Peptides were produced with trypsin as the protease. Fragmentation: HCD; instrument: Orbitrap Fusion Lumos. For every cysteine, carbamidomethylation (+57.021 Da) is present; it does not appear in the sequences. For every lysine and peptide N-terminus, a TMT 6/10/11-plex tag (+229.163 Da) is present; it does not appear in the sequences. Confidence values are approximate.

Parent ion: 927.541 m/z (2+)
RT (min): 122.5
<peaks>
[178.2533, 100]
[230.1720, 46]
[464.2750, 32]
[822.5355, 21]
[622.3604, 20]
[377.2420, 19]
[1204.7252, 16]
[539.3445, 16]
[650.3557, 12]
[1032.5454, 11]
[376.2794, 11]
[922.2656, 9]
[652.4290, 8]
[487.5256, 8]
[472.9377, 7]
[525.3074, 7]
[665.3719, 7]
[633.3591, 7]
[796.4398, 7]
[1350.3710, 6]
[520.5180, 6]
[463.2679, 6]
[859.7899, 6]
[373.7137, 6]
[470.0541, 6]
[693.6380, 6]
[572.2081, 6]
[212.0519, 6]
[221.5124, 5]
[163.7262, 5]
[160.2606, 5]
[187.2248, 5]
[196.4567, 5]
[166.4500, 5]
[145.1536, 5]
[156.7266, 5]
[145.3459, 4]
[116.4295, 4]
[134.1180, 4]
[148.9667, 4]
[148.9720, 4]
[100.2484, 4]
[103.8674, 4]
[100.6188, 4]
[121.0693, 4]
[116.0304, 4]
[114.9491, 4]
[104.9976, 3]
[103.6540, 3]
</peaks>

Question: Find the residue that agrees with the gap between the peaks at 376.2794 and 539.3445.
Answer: A difference of 163.0651 is observed; it matches tyrosine (Y), residue mass 163.0633.

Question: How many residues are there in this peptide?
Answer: Length: 12 residues.

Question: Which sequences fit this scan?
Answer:
1. FSWPGLDGLIYK - confident

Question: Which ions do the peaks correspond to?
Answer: 230.1720 cleaved tag; 376.2794 y1; 377.2420 b1; 464.2750 b2; 539.3445 y2; 622.3604 a3; 650.3557 b3; 652.4290 y3; 822.5355 y5; 1032.5454 b7; 1204.7252 y9